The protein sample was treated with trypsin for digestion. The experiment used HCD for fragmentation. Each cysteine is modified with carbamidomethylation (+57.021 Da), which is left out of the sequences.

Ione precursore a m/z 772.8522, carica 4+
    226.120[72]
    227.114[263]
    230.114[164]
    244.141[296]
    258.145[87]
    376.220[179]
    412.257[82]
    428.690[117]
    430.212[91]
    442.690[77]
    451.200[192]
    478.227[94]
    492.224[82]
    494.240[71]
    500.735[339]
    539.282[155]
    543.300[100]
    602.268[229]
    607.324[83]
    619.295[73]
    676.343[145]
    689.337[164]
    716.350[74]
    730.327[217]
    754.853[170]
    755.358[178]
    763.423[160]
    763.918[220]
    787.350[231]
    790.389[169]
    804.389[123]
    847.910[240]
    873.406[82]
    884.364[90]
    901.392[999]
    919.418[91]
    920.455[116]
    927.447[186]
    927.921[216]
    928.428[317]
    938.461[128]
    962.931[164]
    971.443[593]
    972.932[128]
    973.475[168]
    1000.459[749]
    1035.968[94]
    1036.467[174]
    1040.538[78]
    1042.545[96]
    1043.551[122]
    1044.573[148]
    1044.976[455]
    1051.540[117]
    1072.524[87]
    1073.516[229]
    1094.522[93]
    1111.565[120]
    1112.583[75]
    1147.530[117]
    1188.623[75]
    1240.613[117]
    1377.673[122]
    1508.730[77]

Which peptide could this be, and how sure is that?
1. [+43.0058]-SRWQEGNVFSCSVMHEALHNHYTQK (0.98)

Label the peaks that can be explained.
- y3, 376.22
- y4, 539.28
- y5, 676.34
- y5+++, 226.12
- y6, 790.39
- y7, 927.45
- y8, 1040.54
- y9, 1111.57
- y10, 1240.61
- y11, 1377.67
- y11++, 689.34
- y12, 1508.73
- y12++, 754.85
- y13++, 804.39
- y14++, 847.91
- y15++, 927.92
- y16++, 971.44
- y17++, 1044.98
- y18++, 1094.52
- b5, 730.33
- b6, 787.35
- b7, 901.39
- b7++, 451.20
- b8, 1000.46
- b8++, 500.74
- b9, 1147.53
- y2-NH3, 258.15
- y15-NH3++, 919.42
- y16-NH3++, 962.93
- y17-H2O++, 1035.97
- y17-NH3++, 1036.47
- b7-NH3, 884.36
- b7-NH3++, 442.69
- b8-NH3++, 492.22
- internal TQ, 230.11
- y12++ iso1, 755.36
- y15++ iso1, 928.43

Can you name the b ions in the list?
b5, b6, b7, b8 and b9.